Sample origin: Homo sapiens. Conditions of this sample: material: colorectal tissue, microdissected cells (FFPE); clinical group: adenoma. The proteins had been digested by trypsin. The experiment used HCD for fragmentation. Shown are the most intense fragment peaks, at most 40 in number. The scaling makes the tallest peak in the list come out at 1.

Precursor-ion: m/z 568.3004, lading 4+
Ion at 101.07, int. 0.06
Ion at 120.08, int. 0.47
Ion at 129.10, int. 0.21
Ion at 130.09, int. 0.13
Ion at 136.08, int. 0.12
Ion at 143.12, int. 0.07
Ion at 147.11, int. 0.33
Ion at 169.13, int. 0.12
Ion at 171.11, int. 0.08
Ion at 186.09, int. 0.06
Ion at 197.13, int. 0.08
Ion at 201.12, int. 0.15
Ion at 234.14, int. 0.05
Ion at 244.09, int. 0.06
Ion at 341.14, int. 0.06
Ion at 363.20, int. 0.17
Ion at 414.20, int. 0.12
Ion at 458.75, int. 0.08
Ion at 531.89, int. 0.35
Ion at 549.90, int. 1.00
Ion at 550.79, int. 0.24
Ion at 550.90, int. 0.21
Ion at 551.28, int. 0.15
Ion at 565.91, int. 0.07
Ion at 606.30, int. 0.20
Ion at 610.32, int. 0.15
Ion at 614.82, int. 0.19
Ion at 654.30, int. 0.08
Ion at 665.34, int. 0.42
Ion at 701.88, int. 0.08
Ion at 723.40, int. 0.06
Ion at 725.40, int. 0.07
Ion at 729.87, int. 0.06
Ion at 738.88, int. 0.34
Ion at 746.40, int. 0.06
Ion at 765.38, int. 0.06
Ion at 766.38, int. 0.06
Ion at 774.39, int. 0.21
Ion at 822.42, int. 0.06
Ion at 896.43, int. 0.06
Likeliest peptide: VANEPVLAFTQGSPERDALQK - 90%
Calculated mass: 2269.1703 Da
Share of listed intensity explained: 58%
Bond coverage: 9 of 20
Source protein: Delta-1-pyrroline-5-carboxylate dehydrogenase, mitochondrial (ALDH4A1, P30038)
Location: 32-52
Peak identities: 101.07 -> imm. Q, 120.08 -> imm. F, 129.10 -> y1-H2O, 130.09 -> y1-NH3, 143.12 -> a2, 147.11 -> y1, 169.13 -> PV-CO internal, 171.11 -> b2, 186.09 -> AN internal, 197.13 -> PV internal, 244.09 -> NE internal, 341.14 -> NEP internal, 414.20 -> b4, 550.79 -> y10 2+, 606.30 -> y11-NH3 2+, 610.32 -> b6, 614.82 -> y11 2+, 665.34 -> y12 2+, 723.40 -> b7, 729.87 -> y13-H2O 2+, 738.88 -> y13 2+, 765.38 -> y14-H2O 2+, 774.39 -> y14 2+, 822.42 -> y15-NH3 2+